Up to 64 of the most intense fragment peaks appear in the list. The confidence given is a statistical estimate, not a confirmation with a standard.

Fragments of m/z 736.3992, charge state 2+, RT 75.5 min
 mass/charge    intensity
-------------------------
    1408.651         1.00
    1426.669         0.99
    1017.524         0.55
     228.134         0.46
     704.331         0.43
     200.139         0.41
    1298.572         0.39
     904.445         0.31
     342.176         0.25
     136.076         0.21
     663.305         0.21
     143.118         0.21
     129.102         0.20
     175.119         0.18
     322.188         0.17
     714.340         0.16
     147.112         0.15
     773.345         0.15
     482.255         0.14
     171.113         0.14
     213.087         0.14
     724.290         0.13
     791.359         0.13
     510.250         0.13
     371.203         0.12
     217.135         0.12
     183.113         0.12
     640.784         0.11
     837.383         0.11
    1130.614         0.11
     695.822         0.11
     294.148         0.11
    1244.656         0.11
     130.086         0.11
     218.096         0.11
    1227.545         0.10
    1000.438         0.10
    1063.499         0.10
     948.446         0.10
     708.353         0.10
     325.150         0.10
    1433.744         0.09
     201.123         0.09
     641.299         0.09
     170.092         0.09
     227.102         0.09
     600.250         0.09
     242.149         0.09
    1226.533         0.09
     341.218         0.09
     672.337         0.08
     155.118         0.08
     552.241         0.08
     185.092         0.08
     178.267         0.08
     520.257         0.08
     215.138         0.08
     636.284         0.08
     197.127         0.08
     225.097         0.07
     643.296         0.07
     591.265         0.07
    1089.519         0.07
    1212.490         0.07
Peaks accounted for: [(147.112, "y1 +K"), (371.203, "y3 +SH"), (663.305, "y5 +YE"), (791.359, "y6 +Q"), (904.445, "y7 +L"), (1017.524, "y8 +L"), (1130.614, "y9 +I"), (1244.656, "y10 +N"), (228.134, "b2 +NL"), (342.176, "b3 +N"), (129.102, "y1-H2O"), (130.086, "y1-NH3"), (773.345, "y6-H2O"), (325.150, "b3-NH3"), (200.139, "a2"), (341.218, "internal-LNI"), (136.076, "immonium Y")]
Peptide call: NLNILLQYESHK
Confidence: 99%
Mods: none | Error: +0.5 ppm | Intensity explained: 33% | Backbone bonds with an ion: 8 of 11 | Source protein: Cilia- and flagella-associated protein 52 (g.14670, A0A1B6GZ07) | Protein positions: 97-108 | Neutral mass: 1470.784 Da

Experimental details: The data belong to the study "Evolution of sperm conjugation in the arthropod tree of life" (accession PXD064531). Experimental condition: organism: Cuerna striata; material: spermatostyles (pooled from several males); extract: SDS-PAGE gel slice, in-gel tryptic digest; fraction: gel slice 2. Peptides were produced with trypsin as the protease. Instrument used: Orbitrap Fusion Lumos.